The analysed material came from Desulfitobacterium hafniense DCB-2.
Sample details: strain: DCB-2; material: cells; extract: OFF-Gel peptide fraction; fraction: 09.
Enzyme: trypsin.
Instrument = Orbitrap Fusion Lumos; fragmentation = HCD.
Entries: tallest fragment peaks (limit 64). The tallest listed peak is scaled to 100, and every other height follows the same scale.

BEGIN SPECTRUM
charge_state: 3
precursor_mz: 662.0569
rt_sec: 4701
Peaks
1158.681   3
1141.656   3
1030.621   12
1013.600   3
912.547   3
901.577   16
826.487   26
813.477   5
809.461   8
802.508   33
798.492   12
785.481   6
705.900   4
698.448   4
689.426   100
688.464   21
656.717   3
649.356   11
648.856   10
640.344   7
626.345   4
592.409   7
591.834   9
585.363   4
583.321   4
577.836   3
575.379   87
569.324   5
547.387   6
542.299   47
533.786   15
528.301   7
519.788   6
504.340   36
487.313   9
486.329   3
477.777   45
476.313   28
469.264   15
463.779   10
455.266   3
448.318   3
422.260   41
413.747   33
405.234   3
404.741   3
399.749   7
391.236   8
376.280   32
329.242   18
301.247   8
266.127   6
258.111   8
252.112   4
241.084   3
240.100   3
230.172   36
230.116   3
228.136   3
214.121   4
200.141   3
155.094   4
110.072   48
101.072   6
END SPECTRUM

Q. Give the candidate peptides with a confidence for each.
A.
1. (tmt)-VFVNHQEVNLAQK(tmt) [0.99]

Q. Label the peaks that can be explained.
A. Q immonium 101.072, H immonium 110.072, internal NL-CO 200.141, internal VN 214.121, internal NL 228.136, internal QE-CO 230.116, intact tag 230.172, internal QE-H2O 240.100, internal NH 252.112, internal QE 258.111, internal HQ 266.127, a1 301.247, b1 329.242, y1 376.280, b5-H2O²⁺ 404.741, b5-NH3²⁺ 405.234, b5²⁺ 413.747, a2 448.318, b6-NH3²⁺ 469.264, b2 476.313, b6²⁺ 477.777, y2-H2O 486.329, y2-NH3 487.313, y2 504.340, b7-NH3²⁺ 533.786, b7²⁺ 542.299, a3 547.387, b3 575.379, b8-NH3²⁺ 583.321, b8²⁺ 591.834, b9-NH3²⁺ 640.344, b9²⁺ 648.856, b9²⁺ 13C 649.356, y4 688.464, b4 689.426, y5-NH3 785.481, a5 798.492, y5 802.508, b5-NH3 809.461, b5 826.487, y6 901.577, y7-NH3 1013.600, y7 1030.621, y8-NH3 1141.656, y8 1158.681

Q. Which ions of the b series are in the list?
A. b1, b2, b3, b4, b5, b6, b7, b8 and b9.

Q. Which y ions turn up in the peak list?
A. y1, y2, y4, y5, y6, y7 and y8.

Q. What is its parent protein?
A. Stage 0 sporulation protein A homolog (Dhaf_2918, B8FYL8), residues 150 to 162.

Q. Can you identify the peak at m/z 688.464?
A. m/z 688.464 is assigned as y4, that is, the last 4 residues (LAQK), charge 1+.